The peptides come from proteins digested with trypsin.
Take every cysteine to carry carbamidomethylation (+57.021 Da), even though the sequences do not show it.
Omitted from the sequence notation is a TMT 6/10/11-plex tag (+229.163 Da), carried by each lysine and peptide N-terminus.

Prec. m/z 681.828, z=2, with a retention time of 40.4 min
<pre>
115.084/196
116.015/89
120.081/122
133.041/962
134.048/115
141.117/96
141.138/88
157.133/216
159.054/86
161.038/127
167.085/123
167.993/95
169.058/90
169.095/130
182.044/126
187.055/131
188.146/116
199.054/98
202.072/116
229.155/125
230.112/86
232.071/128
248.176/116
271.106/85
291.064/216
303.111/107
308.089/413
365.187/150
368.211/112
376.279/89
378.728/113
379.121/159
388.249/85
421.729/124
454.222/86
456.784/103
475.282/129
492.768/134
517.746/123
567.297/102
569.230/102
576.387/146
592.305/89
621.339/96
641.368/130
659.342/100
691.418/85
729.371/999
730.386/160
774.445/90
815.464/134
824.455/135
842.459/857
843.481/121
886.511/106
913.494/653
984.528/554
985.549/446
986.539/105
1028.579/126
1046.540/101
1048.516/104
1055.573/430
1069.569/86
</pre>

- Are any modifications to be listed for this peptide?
  Negative.

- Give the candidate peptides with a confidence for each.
  WSPELAAACE (98%)

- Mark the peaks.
  y2 (308.09); y3 (379.12); b4 (729.37); b5 (842.46); b6 (913.49); b7 (984.53); b8 (1055.57); b5-H2O (824.46); a1 (388.25); a2 (475.28); int AAC (303.11); C(cam) immonium (133.04)

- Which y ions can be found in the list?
  y2 and y3.